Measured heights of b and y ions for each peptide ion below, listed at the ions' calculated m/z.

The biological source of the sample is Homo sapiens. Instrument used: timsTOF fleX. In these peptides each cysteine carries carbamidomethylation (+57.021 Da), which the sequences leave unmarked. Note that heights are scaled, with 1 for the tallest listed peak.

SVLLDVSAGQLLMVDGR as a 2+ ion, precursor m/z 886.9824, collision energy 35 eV
BEGIN PEAKS
347.167 1.00 (y3+)
446.236 0.60 (y4+)
528.303 0.37 (b5+)
577.276 0.98 (y5+)
627.371 0.22 (b6+)
690.360 0.88 (y6+)
714.403 0.49 (b7+)
785.440 0.51 (b8+)
842.462 0.84 (b9+)
988.524 0.40 (y9+)
1059.562 0.64 (y10+)
1146.594 0.51 (y11+)
1360.689 0.36 (y13+)
1426.797 0.40 (b14+)
END PEAKS

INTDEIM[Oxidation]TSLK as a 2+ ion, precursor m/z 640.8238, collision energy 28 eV
BEGIN PEAKS
228.134 1.00 (b2+)
448.277 0.37 (y4+)
573.251 0.58 (b5+)
595.312 0.81 (y5+)
708.396 0.40 (y6+)
952.466 0.49 (y8+)
1053.513 0.35 (y9+)
1167.556 0.36 (y10+)
END PEAKS

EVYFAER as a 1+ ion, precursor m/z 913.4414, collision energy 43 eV
BEGIN PEAKS
375.199 0.90 (y3+)
522.267 0.58 (y4+)
539.250 0.94 (b4+)
610.287 0.63 (b5+)
739.330 1.00 (b6+)
END PEAKS

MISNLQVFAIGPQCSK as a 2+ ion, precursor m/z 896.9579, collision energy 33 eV
BEGIN PEAKS
446.207 0.45 (b4+)
559.291 0.91 (b5+)
619.287 0.68 (y5+)
676.308 1.00 (y6+)
687.349 0.62 (b6+)
786.418 0.81 (b7+)
789.392 0.70 (y7+)
860.429 0.92 (y8+)
933.486 0.86 (b8+)
1004.523 0.46 (b9+)
1007.498 0.73 (y9+)
1106.566 0.96 (y10+)
1117.607 0.66 (b10+)
1174.629 0.24 (b11+)
1234.625 0.12 (y11+)
END PEAKS

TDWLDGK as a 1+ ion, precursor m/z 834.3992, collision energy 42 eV
BEGIN PEAKS
319.161 0.85 (y3+)
403.161 0.81 (b3+)
432.245 0.91 (y4+)
618.325 0.81 (y5+)
631.272 1.00 (b5+)
688.294 0.54 (b6+)
END PEAKS

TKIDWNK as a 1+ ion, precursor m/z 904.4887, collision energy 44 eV
BEGIN PEAKS
447.235 1.00 (y3+)
458.261 0.72 (b4+)
562.262 0.68 (y4+)
644.340 0.49 (b5+)
675.346 0.35 (y5+)
803.441 0.09 (y6+)
END PEAKS